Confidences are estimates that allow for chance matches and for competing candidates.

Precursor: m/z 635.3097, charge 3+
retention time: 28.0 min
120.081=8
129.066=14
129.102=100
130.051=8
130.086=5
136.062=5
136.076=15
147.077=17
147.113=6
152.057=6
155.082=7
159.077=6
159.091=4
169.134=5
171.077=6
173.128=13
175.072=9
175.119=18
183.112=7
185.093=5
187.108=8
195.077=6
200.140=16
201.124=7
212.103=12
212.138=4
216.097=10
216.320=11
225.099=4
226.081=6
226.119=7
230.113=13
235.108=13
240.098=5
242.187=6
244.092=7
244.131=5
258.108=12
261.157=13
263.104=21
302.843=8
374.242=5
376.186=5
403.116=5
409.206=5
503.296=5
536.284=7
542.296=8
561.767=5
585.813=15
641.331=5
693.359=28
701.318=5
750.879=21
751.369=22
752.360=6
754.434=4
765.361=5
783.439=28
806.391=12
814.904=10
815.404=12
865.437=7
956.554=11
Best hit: SSTQDSQSGSRPPSVREV
Conf.: fairly high, 90%
Modified residues: none | Chemical formula: C75H126N26O32 | Calculated monoisotopic mass: 1902.9031 Da | Share of listed intensity explained: 26% | Backbone bonds with an ion: 7 of 17 | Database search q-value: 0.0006 | Order taken from the database: S6-Q7, G9-R11, P12-V18
Fragment matches: [(783.439, "y7+"), (693.359, "y13++"), (750.879, "y14++"), (147.077, "a2+"), (585.813, "y11++"), (806.391, "y15-NH3++"), (258.108, "b3-H2O+"), (815.404, "y15++ isotope"), (814.904, "y15++"), (175.072, "b2+"), (542.296, "y10++"), (865.437, "y16++"), (641.331, "y12-NH3++")]

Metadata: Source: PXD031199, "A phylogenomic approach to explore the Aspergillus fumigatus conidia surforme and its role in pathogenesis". Experimental condition: material: conidial surface peptides (trypsin shaving); medium: potato dextrose agar. Protease used: trypsin. Instrument: Q Exactive HF.